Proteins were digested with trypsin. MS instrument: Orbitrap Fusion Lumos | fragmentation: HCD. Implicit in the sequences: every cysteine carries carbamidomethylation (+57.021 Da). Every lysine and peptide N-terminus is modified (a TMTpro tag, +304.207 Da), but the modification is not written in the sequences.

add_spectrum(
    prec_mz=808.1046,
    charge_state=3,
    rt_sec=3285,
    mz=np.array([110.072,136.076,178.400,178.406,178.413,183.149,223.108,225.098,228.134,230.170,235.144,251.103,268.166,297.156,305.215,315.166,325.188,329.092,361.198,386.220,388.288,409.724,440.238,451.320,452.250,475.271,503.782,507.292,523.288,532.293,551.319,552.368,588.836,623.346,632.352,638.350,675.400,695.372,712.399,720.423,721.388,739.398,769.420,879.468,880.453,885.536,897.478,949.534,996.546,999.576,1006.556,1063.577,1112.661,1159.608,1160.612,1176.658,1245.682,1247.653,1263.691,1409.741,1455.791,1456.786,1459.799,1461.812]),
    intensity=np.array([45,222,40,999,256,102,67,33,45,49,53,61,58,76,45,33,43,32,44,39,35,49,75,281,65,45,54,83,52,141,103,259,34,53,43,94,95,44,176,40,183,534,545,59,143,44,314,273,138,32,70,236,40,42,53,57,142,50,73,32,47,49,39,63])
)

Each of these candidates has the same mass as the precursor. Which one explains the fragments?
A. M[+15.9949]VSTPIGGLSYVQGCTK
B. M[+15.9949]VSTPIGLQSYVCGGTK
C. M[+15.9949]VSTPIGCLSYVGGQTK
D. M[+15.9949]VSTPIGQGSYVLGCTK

A, sequence M[+15.9949]VSTPIGGLSYVQGCTK. Matched b and y ions: 16 for A, 8 for B, 8 for C and 10 for D.

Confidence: secure, 99%
Fragment annotation:
136.076,immonium Y
223.108,SY-CO internal
228.134,VQ internal
251.103,SY internal
268.166,PIG internal
305.215,whole tag
315.166,GGLS internal
325.188,PIGG internal
440.238,y5-H2O^2+
451.320,y1
452.250,b1
551.319,b2
552.368,y2
638.350,b3
675.400,b4-CH4SO
695.372,y3-NH3
712.399,y3
721.388,b4-H2O
739.398,b4
769.420,y4
879.468,y5-H2O
880.453,y5-NH3
885.536,b6-CH4SO
897.478,y5
949.534,b6
996.546,y6
999.576,b8-CH4SO
1006.556,b7
1063.577,b8
1112.661,b9-CH4SO
1159.608,y7
1160.612,y7 isotope
1176.658,b9
1245.682,b10-H2O
1263.691,b10